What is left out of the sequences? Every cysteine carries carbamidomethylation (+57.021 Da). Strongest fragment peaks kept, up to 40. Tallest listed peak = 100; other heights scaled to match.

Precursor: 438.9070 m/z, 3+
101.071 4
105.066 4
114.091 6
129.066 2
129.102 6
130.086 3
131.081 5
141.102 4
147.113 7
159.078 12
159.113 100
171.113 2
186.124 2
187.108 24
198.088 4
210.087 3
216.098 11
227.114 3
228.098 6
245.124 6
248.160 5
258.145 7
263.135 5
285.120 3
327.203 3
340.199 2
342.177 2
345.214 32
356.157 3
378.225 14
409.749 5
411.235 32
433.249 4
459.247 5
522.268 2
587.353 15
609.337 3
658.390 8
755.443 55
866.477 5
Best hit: SVASSQPAK[+114.0429]PTK
Probability: 99%
Also possible: none
Precursor mass error: +4.0 ppm
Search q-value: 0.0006
Protein match: Tight junction protein 1 (Tjp1, P39447)
Precursor neutral mass: 1313.699 Da
Stretches of unproven order: S1-V2, S4-Q6
Fragment annotation: 147.11 is y1+; 248.16 is y2+; 345.21 is y3+; 587.35 is y4+; 658.39 is y5+; 755.44 is y6+; 378.23 is y6++; 187.11 is b2+; 258.15 is b3+; 129.10 is y1-H2O+; 130.09 is y1-NH3+; 327.20 is y3-H2O+; 866.48 is y7-NH3+; 433.25 is y7-H2O++; 159.11 is a2+; 131.08 is internal-AS-CO; 159.08 is internal-AS; 171.11 is internal-VA; 198.09 is internal-SQ-H2O; 216.10 is internal-SQ; 340.20 is internal-K[+114.0429]P; 411.24 is internal-PAK[+114.0429]; 609.34 is internal-PAK[+114.0429]PT; 101.07 is Q immonium

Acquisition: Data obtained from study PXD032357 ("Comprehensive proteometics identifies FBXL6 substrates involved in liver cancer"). Sample species: Mus musculus. Sample conditions: material: liver tissue; health: hepatocellular carcinoma. Digestion enzyme: trypsin. Mass spectrometer: Orbitrap Fusion. Fragmentation method: HCD.